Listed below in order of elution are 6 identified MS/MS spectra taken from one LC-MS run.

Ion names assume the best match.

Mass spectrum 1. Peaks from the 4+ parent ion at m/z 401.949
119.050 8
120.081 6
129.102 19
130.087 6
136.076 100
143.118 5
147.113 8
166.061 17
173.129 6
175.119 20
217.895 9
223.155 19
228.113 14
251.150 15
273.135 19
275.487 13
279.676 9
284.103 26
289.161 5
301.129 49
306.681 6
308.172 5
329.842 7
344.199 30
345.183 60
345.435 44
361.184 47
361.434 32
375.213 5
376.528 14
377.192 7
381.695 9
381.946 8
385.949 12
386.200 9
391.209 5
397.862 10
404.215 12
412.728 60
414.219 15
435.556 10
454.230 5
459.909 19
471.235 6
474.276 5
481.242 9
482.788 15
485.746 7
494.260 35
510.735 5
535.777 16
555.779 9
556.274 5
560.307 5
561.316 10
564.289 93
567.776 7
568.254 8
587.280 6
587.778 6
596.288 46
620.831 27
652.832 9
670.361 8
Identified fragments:
m/z 136.076: Y immonium
m/z 175.119: y1
m/z 223.155: int. HL-CO
m/z 251.150: int. HL
m/z 273.135: a2
m/z 275.487: y6(3+)
m/z 279.676: y4(2+)
m/z 289.161: y2
m/z 301.129: b2
m/z 308.172: int. HLG
m/z 329.842: y7(3+)
m/z 344.199: y5(2+)
m/z 361.184: y11(4+)
m/z 361.434: y11(4+)+i
m/z 385.949: parent-CH4SO(4+)
m/z 386.200: parent-CH4SO(4+)+i
m/z 397.862: y9(3+)
m/z 404.215: y6-NH3(2+)
m/z 412.728: y6(2+)
m/z 435.556: y10(3+)
m/z 471.235: b4
m/z 481.242: y11(3+)
m/z 485.746: y7-NH3(2+)
m/z 494.260: y7(2+)
m/z 535.777: y8-CH4SO(2+)
m/z 564.289: y9-CH4SO(2+)
m/z 567.776: y8(2+)
m/z 587.280: y9-H2O(2+)
m/z 587.778: y9-NH3(2+)
m/z 596.288: y9(2+)
m/z 620.831: y10-CH4SO(2+)
m/z 652.832: y10(2+)
m/z 670.361: y5-NH3
Assignment: YHLGM(+15.99)YHERINR (confident)
Modified residues: oxidation on M5
Monoisotopic mass: 1603.7678 Da
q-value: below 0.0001
Residues the ladder does not order: R9-I10

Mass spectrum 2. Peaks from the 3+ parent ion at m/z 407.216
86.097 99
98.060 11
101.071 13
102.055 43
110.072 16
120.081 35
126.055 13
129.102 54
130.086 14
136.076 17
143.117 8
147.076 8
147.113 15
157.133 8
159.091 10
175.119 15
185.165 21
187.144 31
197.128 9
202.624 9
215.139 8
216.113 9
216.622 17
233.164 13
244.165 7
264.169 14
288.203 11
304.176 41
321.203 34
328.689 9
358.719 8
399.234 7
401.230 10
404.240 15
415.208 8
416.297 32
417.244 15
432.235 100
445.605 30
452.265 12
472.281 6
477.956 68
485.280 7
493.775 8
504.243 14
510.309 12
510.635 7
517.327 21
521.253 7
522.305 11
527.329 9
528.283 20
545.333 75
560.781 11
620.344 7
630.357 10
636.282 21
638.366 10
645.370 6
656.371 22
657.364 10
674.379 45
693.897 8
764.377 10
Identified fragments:
m/z 86.097: L/I immonium
m/z 102.055: E immonium
m/z 129.102: y1-H2O
m/z 130.086: y1-NH3
m/z 147.113: y1
m/z 159.091: W immonium
m/z 185.165: a2
m/z 504.243: y9(2+)
m/z 521.253: y5
m/z 560.781: y10(2+)
m/z 636.282: y6
m/z 764.377: y7
Assignment: VLGWKDGESTK (confident)
Modified residues: none
Monoisotopic mass: 1218.6245 Da
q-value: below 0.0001
Residues the ladder does not order: G3-W4, G7-T10

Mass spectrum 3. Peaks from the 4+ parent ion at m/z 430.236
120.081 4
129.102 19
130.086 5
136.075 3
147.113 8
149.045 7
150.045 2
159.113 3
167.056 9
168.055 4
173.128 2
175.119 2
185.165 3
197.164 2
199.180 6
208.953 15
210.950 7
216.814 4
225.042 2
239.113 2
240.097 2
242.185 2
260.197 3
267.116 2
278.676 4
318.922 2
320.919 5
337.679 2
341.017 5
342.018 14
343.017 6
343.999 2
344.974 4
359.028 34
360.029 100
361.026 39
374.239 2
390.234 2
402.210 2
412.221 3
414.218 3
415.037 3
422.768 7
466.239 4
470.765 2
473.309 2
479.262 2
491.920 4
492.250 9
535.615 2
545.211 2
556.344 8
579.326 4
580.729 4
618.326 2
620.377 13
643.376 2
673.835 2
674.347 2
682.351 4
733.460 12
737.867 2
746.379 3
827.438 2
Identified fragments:
m/z 120.081: F immonium
m/z 129.102: y1-H2O
m/z 130.086: y1-NH3
m/z 147.113: y1
m/z 199.180: a2
m/z 479.262: y4
m/z 535.615: y13(3+)
m/z 618.326: y10(2+)
m/z 673.835: y11-NH3(2+)
m/z 682.351: y11(2+)
m/z 737.867: y12-NH3(2+)
m/z 746.379: y12(2+)
Assignment: LLQQLREKDDANFK (fairly confident)
Modified residues: none
Monoisotopic mass: 1716.9159 Da
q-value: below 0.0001
Residues the ladder does not order: L5-D10, A11-F13

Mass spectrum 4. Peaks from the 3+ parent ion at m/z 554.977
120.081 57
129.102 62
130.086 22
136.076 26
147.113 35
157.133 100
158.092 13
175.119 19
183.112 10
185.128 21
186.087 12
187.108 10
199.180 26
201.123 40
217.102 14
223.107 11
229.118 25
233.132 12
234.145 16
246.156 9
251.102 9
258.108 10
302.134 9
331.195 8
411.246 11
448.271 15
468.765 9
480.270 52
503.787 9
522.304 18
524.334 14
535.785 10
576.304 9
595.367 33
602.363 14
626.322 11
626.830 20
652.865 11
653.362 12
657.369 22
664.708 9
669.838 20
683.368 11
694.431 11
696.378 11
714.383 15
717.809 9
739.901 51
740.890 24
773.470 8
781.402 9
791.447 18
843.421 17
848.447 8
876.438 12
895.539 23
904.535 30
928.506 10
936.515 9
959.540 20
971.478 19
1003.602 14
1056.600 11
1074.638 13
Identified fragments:
m/z 120.081: F immonium
m/z 129.102: y1-H2O
m/z 130.086: y1-NH3
m/z 147.113: y1
m/z 157.133: a2
m/z 185.128: b2
m/z 302.134: int. TEA
m/z 652.865: y11(2+)
m/z 653.362: y11(2+)+i
m/z 696.378: y12(2+)
m/z 739.901: y13(2+)
m/z 791.447: y6
m/z 904.535: y7
m/z 1003.602: y8
m/z 1074.638: y9
Assignment: AISSTEAVLNNRFIK (confident)
Modified residues: none
Monoisotopic mass: 1661.9101 Da
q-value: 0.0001
Residues the ladder does not order: A1-I2, T5-E6, N10-I14

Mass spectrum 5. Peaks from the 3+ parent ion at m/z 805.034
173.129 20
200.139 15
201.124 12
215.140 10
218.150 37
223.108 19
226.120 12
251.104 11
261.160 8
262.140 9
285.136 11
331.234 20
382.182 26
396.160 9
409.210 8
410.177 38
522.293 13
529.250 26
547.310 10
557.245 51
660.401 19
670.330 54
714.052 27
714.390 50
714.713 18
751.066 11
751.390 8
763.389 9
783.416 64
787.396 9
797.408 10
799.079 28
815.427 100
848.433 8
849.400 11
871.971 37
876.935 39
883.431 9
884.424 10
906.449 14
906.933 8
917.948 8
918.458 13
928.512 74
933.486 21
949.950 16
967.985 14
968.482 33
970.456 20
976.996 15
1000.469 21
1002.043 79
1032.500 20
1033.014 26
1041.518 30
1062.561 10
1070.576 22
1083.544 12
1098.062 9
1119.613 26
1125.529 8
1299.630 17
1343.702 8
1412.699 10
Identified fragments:
m/z 223.108: a2
m/z 251.104: b2
m/z 262.140: y2
m/z 396.160: b3-H2O
m/z 409.210: y3
m/z 522.293: y4
m/z 849.400: y14(2+)
m/z 917.948: y16-CH4SO(2+)
m/z 949.950: y16(2+)
m/z 1000.469: y17(2+)
m/z 1125.529: y19(2+)
Assignment: YSYTSNSDDNM(+15.99)LKNIELFDK (fairly confident)
Modified residues: oxidation on M11
Monoisotopic mass: 2412.0791 Da
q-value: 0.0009
Residues the ladder does not order: S5-N6, S7-E16, D19-K20

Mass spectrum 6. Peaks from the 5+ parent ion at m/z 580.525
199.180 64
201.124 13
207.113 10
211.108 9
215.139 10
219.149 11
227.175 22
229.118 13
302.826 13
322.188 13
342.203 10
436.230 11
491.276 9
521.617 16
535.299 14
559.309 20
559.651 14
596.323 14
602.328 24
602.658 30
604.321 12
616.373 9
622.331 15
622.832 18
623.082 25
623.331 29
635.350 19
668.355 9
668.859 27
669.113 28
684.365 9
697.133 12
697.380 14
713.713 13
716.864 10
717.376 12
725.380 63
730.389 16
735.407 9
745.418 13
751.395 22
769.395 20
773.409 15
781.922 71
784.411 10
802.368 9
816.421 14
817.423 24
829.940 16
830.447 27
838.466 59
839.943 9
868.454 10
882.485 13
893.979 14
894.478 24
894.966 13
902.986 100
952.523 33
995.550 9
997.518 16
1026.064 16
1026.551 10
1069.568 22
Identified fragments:
m/z 199.180: a2
m/z 201.124: int. VE-CO
m/z 211.108: int. VE-H2O
m/z 227.175: b2
m/z 229.118: int. VE
m/z 322.188: int. ALH
m/z 342.203: int. VEL
m/z 436.230: int. ALHN
m/z 521.617: y13(3+)
m/z 559.309: y14(3+)
m/z 602.328: y15(3+)
m/z 602.658: y15(3+)+i
m/z 635.350: y16(3+)
m/z 668.355: y11(2+)
m/z 684.365: y17(3+)
m/z 716.864: y12-NH3(2+)
m/z 725.380: y12(2+)
m/z 773.409: y13-NH3(2+)
m/z 781.922: y13(2+)
m/z 784.411: y20(3+)
m/z 829.940: y14-NH3(2+)
m/z 830.447: y14-NH3(2+)+i
m/z 838.466: y14(2+)
m/z 893.979: y15-H2O(2+)
m/z 894.478: y15-NH3(2+)
m/z 902.986: y15(2+)
m/z 952.523: y16(2+)
m/z 995.550: b9
m/z 1026.064: y17(2+)
m/z 1069.568: y18(2+)
Assignment: LLALHNVSFVELLNAYRTNRQEGLK (fairly confident)
Modified residues: none
Monoisotopic mass: 2897.5876 Da
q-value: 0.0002
Residues the ladder does not order: A3-H5, N6-V7, A15-K25

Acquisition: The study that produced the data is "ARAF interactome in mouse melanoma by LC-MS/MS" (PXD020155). Taxonomy: Mus musculus. Conditions of this sample: strain: NRAS-mutated mouse melanoma cells; material: cultured melanoma cells; medium: HAM F-12 with 10% fetal bovine serum; extract: anti-ARAF immunoprecipitation, on-bead tryptic digest. Proteins were cut into peptides with trypsin. MS instrument: Q Exactive HF-X | fragmentation: HCD.